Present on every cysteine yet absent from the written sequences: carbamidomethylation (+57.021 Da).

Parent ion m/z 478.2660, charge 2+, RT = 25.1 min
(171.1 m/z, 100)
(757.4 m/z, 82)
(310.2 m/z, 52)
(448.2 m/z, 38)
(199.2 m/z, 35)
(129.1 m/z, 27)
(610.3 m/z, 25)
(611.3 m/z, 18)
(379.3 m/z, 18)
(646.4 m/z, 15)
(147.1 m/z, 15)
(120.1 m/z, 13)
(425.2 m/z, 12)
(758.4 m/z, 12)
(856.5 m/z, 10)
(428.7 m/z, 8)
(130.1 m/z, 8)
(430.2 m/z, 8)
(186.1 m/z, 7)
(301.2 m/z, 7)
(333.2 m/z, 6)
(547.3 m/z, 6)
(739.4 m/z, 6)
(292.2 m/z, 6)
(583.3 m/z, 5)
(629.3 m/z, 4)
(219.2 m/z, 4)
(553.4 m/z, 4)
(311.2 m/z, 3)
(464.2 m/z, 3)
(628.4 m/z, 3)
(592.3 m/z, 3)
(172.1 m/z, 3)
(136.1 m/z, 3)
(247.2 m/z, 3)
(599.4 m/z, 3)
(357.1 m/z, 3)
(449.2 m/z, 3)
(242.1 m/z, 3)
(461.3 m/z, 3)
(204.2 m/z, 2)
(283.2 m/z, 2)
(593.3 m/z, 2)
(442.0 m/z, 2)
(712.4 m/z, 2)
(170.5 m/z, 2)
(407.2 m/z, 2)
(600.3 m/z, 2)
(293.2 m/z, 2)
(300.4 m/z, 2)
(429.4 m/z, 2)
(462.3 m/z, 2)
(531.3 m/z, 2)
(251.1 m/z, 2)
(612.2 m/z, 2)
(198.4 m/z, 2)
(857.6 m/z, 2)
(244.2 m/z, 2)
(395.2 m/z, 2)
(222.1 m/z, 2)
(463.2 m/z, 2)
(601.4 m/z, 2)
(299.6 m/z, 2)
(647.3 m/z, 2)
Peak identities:
120.1  immonium F
129.1  y1-18
136.1  immonium Y
147.1  y1
171.1  a2
199.2  b2
292.2  y2-18
310.2  y2
379.3  y6^2
407.2  y3-18
425.2  y3
428.7  y7^2
553.4  y4
592.3  y5-18
610.3  y5
628.4  b6-18
629.3  b6-17
646.4  b6
647.3  b6+i
739.4  y6-18
757.4  y6
758.4  y6+i
856.5  y7
857.6  y7+i
Putative peptide: VVFGKDYK (confident, 99%)
Molecular formula: C46H70N10O12; Monoisotopic mass: 954.5175 Da; Precursor mass error: -0.0 ppm; Share of listed intensity explained: 72%; Stretches of unproven order: none

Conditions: Species listed for the study: Rhizobium sp. Leaf68 and Sphingomonas sp. Leaf257. The digest was prepared with trypsin. Spectra from Orbitrap Fusion, fragmentation method HCD. Fragment masses are of low resolution, good to about 0.5 m/z.